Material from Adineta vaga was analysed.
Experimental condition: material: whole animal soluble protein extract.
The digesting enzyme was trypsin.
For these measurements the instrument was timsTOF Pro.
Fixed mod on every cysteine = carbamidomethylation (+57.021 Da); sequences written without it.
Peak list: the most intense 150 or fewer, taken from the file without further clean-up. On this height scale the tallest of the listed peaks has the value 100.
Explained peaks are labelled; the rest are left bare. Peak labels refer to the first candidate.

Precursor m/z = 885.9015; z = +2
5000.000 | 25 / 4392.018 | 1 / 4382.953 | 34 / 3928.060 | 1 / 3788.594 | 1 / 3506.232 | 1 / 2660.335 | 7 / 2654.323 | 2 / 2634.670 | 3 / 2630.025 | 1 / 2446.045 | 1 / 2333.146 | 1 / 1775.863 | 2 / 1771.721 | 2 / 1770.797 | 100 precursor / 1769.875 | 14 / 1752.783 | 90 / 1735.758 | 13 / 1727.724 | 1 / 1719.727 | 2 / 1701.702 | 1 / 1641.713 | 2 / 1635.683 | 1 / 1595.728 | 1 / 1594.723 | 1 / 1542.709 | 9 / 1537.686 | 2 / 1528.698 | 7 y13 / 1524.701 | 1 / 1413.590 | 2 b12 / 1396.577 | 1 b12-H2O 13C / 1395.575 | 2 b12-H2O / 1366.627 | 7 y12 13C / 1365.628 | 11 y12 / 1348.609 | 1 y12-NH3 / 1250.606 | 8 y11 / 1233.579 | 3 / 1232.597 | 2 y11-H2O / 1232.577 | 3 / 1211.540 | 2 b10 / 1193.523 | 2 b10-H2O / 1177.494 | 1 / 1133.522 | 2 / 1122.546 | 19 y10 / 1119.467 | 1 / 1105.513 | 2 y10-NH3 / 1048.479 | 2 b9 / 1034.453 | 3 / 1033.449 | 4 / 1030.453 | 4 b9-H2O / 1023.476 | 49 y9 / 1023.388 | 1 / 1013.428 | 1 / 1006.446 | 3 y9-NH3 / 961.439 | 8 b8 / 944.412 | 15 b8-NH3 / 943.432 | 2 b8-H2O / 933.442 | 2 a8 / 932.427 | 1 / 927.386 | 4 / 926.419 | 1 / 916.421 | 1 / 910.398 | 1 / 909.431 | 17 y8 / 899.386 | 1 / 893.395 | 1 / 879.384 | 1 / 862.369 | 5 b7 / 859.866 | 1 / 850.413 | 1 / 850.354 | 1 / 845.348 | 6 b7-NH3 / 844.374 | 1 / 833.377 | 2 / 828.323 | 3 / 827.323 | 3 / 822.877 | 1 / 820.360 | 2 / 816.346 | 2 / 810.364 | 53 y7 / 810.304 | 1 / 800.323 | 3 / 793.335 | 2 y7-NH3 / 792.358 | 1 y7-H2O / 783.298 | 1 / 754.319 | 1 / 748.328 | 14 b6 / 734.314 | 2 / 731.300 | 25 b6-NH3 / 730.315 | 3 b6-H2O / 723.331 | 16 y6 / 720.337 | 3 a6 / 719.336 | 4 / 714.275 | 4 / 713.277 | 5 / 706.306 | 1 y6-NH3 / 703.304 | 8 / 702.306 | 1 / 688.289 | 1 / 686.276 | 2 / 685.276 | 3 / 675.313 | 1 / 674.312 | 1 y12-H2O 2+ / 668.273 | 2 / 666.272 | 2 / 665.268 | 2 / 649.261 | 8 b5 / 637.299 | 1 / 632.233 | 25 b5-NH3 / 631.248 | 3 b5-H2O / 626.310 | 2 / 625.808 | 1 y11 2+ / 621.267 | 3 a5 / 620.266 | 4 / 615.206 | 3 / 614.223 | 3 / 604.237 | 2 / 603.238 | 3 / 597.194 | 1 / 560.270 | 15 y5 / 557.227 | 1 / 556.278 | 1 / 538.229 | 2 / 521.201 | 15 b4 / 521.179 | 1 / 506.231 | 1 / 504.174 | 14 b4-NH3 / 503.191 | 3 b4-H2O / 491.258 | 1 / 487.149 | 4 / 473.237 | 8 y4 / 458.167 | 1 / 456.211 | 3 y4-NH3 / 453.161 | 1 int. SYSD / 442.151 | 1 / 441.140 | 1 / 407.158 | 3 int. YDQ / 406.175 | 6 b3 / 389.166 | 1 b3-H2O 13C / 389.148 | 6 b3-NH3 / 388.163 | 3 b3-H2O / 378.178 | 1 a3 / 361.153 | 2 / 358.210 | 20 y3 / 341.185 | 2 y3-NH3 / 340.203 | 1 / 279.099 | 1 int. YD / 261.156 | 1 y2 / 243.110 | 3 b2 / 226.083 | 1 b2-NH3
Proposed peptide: QNYDQVNVSYSDPNK
Probability correct: 99%
Modified residues: none; Molecular formula: C75H111N21O29; Error: +1.6 ppm; Explained intensity: 61%; Bond coverage: 12 of 14; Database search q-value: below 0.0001; From protein: General stress protein FMN-binding split barrel domain-containing protein (EDS130_LOCUS10831, A0A816BQY2); Location: 95-109; Observed mass: 1769.788 Da